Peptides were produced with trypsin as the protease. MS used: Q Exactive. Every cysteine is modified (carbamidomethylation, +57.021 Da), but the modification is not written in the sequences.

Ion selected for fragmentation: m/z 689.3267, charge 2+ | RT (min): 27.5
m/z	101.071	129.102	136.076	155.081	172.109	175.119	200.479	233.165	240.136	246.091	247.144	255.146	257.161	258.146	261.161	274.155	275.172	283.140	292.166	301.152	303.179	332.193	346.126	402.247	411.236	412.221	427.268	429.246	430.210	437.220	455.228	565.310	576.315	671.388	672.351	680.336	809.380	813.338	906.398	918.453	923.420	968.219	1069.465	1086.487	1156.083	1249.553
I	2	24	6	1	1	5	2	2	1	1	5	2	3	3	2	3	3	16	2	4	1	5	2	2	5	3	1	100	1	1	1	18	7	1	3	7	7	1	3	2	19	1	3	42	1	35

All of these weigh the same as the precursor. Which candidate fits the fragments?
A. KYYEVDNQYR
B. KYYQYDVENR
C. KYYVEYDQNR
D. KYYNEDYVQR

Candidate D: KYYNEDYVQR.

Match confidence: 0.99
Ions assigned: y1 +R = 175.119; y2 +Q = 303.179; y3 +V = 402.247; y4 +Y = 565.310; y5 +D = 680.336; y6 +E = 809.380; y7 +N = 923.420; y8 +Y = 1086.487; y9 +Y = 1249.553; b2 +KY = 292.166; b3 +Y = 455.228; b6 +NED = 813.338; y7-NH3 = 906.398; y8-NH3 = 1069.465; b2-H2O = 274.155; b3-H2O = 437.220; imm(Q) = 101.071; imm(Y) = 136.076